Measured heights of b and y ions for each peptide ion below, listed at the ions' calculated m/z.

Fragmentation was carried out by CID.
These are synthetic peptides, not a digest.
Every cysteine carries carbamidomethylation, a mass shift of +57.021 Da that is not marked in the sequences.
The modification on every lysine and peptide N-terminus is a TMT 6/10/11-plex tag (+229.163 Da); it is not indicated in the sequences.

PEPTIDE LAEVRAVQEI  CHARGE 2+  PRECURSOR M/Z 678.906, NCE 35
m/z 343.254; ab 26; ann b1
m/z 389.203; ab 2; ann y3
m/z 399.755; ab 18; ann b5²⁺
m/z 414.291; ab 18; ann b2
m/z 435.274; ab 7; ann b6²⁺
m/z 484.808; ab 11; ann b7²⁺
m/z 488.271; ab 2; ann y4
m/z 543.334; ab 90; ann b3
m/z 548.837; ab 35; ann b8²⁺
m/z 559.309; ab 1; ann y5
m/z 613.359; ab 88; ann b9²⁺
m/z 642.402; ab 14; ann b4
m/z 715.410; ab 8; ann y6
m/z 798.503; ab 5; ann b5
m/z 814.478; ab 100; ann y7
m/z 869.541; ab 3; ann b6
m/z 943.521; ab 16; ann y8
m/z 968.609; ab 10; ann b7
m/z 1014.558; ab 57; ann y9
m/z 1096.668; ab 6; ann b8
m/z 1225.710; ab 2; ann b9

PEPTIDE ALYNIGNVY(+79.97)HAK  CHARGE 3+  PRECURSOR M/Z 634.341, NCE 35
m/z 292.690; ab 34; ann y3²⁺
m/z 301.207; ab 8; ann b1
m/z 376.276; ab 77; ann y1
m/z 414.291; ab 84; ann b2
m/z 447.313; ab 98; ann y2
m/z 463.739; ab 34; ann y5²⁺
m/z 520.760; ab 32; ann y6²⁺
m/z 549.271; ab 52; ann y7²⁺
m/z 577.355; ab 22; ann b3
m/z 584.372; ab 100; ann y3
m/z 605.813; ab 36; ann y8²⁺
m/z 662.834; ab 4; ann y9²⁺
m/z 691.398; ab 80; ann b4
m/z 727.855; ab 51; ann b10²⁺
m/z 744.366; ab 7; ann y10²⁺
m/z 763.374; ab 35; ann b11²⁺
m/z 800.908; ab 6; ann y11²⁺
m/z 804.482; ab 50; ann b5
m/z 827.401; ab 64; ann y4
m/z 861.503; ab 36; ann b6
m/z 926.470; ab 8; ann y5
m/z 975.546; ab 50; ann b7
m/z 1040.513; ab 4; ann y6
m/z 1074.615; ab 30; ann b8
m/z 1097.534; ab 7; ann y7
m/z 1317.644; ab 17; ann b9

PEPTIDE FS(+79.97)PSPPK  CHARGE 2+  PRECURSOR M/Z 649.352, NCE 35
m/z 376.276; ab 16; ann y1
m/z 377.239; ab 7; ann b1
m/z 473.328; ab 4; ann y2
m/z 544.237; ab 24; ann b2
m/z 570.381; ab 58; ann y3
m/z 641.290; ab 1; ann b3
m/z 657.413; ab 2; ann y4
m/z 728.322; ab 3; ann b4
m/z 754.466; ab 100; ann y5

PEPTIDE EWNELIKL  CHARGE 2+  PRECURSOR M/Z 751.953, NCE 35
m/z 358.268; ab 1; ann y4²⁺
m/z 359.213; ab 18; ann b1
m/z 489.360; ab 26; ann y2
m/z 545.292; ab 9; ann b2
m/z 602.444; ab 19; ann y3
m/z 659.335; ab 10; ann b3
m/z 686.405; ab 100; ann b7²⁺
m/z 715.528; ab 19; ann y4
m/z 788.378; ab 25; ann b4
m/z 844.570; ab 9; ann y5
m/z 901.462; ab 24; ann b5
m/z 958.613; ab 15; ann y6
m/z 1014.546; ab 26; ann b6
m/z 1144.693; ab 22; ann y7

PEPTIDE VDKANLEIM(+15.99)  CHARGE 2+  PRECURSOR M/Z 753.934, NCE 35
m/z 279.137; ab 2; ann y2
m/z 329.239; ab 2; ann b1
m/z 444.266; ab 15; ann b2
m/z 493.805; ab 9; ann b5²⁺
m/z 550.347; ab 13; ann b6²⁺
m/z 614.869; ab 99; ann b7²⁺
m/z 635.307; ab 8; ann y5
m/z 671.411; ab 100; ann b8²⁺
m/z 801.523; ab 1; ann b3
m/z 872.561; ab 2; ann b4
m/z 986.604; ab 2; ann b5
m/z 1063.602; ab 11; ann y7
m/z 1099.688; ab 4; ann b6
m/z 1178.629; ab 2; ann y8
m/z 1228.730; ab 7; ann b7
m/z 1341.814; ab 3; ann b8

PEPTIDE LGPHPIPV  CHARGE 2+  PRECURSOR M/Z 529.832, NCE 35
m/z 215.139; ab 40; ann y2
m/z 317.697; ab 7; ann b4²⁺
m/z 366.224; ab 6; ann b5²⁺
m/z 400.276; ab 2; ann b2
m/z 422.766; ab 100; ann b6²⁺
m/z 425.276; ab 4; ann y4
m/z 471.292; ab 8; ann b7²⁺
m/z 497.328; ab 2; ann b3
m/z 634.387; ab 15; ann b4
m/z 844.524; ab 76; ann b6